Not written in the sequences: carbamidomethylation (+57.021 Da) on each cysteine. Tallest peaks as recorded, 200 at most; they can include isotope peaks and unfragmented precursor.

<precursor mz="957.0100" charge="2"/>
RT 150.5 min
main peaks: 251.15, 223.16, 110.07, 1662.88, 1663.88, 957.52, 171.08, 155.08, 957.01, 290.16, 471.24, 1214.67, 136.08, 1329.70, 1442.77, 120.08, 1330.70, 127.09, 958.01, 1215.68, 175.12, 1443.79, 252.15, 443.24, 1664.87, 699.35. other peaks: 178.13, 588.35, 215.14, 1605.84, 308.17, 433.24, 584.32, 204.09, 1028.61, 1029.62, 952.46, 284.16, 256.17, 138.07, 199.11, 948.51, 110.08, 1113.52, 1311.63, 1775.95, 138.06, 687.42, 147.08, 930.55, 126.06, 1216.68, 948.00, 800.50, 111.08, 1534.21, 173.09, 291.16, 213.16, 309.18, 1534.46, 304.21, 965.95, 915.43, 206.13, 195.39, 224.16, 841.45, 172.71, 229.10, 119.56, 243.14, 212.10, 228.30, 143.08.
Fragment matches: y1 +R at 175.12 | y6 at 588.35 | y7 +V at 687.42 | y8 +L at 800.50 | y10 +VE at 1028.61 | y12 +GE at 1214.67 | y13 +D at 1329.70 | y14 +L at 1442.77 | y15 +Y at 1605.84 | y16 +G at 1662.88 | y17 +L at 1775.95 | b2 +HL at 251.15 | b3 +G at 308.17 | b4 +Y at 471.24 | b5 +L at 584.32 | b6 +D at 699.35 | b10 at 1113.52 | b3-H2O at 290.16 | a2 at 223.16 | a4 at 443.24 | precursor-H2O 2+ at 948.00 | precursor 2+ at 957.01 | int LV at 213.16 | int EL-CO at 215.14 | int EL at 243.14 | int GVV at 256.17 | immonium H at 110.07 | immonium Y at 136.08 | immonium H 13C at 111.08 | a2 13C at 224.16 | b2 13C at 252.15 | b3-H2O 13C at 291.16 | precursor-H2O 2+ 13C at 948.51 | precursor 2+ 13C at 957.52 | precursor 2+ 13C2 at 958.01 | y10 13C at 1029.62 | y12 13C at 1215.68 | y12 13C2 at 1216.68 | y13 13C at 1330.70 | y14 13C at 1443.79 | y16 13C at 1663.88 | y16 13C2 at 1664.87
Match: HLGYLDGEVELVSGVVAR - secure, 99%
Modified residues: none; Elemental formula: C85H137N23O27; Monoisotopic mass: 1912.0054 Da; Precursor error: +0.0 ppm; Share of listed intensity explained: 78%; Bonds covered: 11 of 17; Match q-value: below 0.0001; Protein: Synaptic vesicle membrane protein VAT-1 homolog (VAT1, Q99536); Position in protein: 327-344; Taxon: Homo sapiens; Measured neutral mass: 1912.005 Da; Specificity: one end was not made by the enzyme

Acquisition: The sample analysed here came from Homo sapiens. Recorded for this sample: material: brain microvessels; extract: tryptic peptides (FASP). Digestion: trypsin. Mass spectrometer Q Exactive HF, fragmentation HCD.